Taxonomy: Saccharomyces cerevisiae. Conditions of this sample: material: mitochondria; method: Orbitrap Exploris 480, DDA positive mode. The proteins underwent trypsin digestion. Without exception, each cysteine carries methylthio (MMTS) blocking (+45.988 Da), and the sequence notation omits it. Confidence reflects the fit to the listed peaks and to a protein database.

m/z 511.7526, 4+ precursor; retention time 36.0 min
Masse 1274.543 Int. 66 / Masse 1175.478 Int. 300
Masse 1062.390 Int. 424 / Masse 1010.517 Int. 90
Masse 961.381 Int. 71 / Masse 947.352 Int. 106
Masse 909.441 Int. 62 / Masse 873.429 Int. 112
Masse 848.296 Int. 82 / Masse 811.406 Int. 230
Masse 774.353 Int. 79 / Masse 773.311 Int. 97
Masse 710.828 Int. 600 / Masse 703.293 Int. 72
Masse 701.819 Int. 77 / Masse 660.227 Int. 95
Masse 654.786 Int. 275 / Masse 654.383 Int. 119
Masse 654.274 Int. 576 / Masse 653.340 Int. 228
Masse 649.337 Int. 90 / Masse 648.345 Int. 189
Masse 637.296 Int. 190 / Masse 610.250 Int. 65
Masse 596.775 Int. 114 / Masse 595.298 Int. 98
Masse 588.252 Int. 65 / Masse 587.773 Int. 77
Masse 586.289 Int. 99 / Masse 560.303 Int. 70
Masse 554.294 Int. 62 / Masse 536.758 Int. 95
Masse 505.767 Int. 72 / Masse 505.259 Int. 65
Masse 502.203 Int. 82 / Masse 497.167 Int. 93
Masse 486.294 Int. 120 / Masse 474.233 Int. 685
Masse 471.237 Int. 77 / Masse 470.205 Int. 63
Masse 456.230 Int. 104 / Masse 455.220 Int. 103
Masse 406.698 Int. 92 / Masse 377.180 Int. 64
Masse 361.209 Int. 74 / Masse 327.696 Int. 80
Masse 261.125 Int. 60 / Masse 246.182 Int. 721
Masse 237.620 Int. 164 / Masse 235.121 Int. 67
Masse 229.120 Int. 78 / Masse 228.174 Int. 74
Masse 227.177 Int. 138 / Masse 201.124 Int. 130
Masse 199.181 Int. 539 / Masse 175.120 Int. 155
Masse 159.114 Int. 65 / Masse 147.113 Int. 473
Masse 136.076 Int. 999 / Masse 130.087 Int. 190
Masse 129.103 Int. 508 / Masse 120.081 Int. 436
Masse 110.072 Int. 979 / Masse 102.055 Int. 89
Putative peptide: YPHFQVHYVVHYPSDR
Reliability: very strong
Lower-ranked matches: none in contention
Modifications: none; Formula: C97H130N26O24; Theoretical neutral mass: 2042.9751 Da; Matched intensity: 35%; From protein: Plasma membrane-associated coenzyme Q6 reductase PGA3 (PGA3, Q12746); Organism: Saccharomyces cerevisiae; Precursor neutral mass: 2042.981 Da
Labelled peaks:
175.120	y1+ +R
377.180	y3+ +SD
474.233	y4+ +P
237.620	y4++
637.296	y5+ +Y
774.353	y6+ +H
873.429	y7+ +V
595.298	y14+++
261.125	b2+ +YP
909.441	b7+
455.220	b7++
536.758	b8++ +Y
586.289	b9++ +V
110.072	imm H
120.081	imm F
136.076	imm Y